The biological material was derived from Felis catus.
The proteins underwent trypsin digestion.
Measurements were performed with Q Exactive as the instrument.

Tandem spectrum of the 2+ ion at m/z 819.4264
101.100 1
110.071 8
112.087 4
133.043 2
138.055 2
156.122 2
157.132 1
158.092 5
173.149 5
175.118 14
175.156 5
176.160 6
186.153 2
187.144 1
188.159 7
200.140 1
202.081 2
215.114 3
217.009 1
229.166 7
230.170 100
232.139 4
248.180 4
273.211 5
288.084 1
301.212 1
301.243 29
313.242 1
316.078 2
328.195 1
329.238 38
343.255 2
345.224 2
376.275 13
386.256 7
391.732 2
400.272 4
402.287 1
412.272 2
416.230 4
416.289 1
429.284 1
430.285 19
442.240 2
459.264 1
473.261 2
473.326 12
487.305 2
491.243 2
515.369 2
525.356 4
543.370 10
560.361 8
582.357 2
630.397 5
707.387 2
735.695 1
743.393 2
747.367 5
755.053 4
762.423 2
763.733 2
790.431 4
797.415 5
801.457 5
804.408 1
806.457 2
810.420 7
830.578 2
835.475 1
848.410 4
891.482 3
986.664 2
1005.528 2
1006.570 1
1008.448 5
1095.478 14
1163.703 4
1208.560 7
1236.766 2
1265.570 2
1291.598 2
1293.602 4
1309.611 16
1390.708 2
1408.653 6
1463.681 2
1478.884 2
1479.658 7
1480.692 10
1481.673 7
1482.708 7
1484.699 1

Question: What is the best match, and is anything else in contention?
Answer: [TMT6plex]-VTISCTGSNSNIGR
Reliability: probable, 95%

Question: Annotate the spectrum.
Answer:
175.118,y1
232.139,y2
345.224,y3
459.264,y4
747.367,y7
1008.448,y10
1095.478,y11
1208.560,y12
1309.611,y13
329.238,b1
430.285,b2
543.370,b3
630.397,b4
891.482,b7
158.092,y1-NH3
215.114,y2-NH3
328.195,y3-NH3
442.240,y4-NH3
1291.598,y13-H2O
412.272,b2-H2O
525.356,b3-H2O
301.243,a1
402.287,a2
515.369,a3
810.420,parent-H2O++
112.087,imm R-NH3
230.170,cleaved tag

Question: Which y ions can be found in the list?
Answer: y1, y2, y3, y4, y7, y10, y11, y12 and y13.

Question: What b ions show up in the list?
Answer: b1, b2, b3, b4 and b7.